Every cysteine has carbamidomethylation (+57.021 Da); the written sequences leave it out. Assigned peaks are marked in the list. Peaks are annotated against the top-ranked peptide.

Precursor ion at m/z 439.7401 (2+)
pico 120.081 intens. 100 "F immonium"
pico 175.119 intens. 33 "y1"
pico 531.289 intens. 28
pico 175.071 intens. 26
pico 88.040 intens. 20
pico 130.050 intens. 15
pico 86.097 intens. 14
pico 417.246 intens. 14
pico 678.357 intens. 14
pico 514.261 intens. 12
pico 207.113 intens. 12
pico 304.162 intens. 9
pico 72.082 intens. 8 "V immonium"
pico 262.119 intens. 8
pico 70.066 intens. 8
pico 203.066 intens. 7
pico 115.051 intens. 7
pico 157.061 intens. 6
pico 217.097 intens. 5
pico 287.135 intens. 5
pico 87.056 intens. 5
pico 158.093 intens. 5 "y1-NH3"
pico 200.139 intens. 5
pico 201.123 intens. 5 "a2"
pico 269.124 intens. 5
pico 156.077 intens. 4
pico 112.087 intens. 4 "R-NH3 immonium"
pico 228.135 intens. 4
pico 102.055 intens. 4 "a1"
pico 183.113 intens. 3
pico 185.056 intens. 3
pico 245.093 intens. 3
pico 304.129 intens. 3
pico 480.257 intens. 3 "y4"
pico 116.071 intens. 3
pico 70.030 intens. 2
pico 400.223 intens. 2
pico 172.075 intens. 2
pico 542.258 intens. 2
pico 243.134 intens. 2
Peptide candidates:
1) EVAVFGTR	50%
2) something else	50%
Measured neutral mass: 877.466 Da

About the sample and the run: Enzyme used for proteolysis: trypsin. Fragmentation: HCD.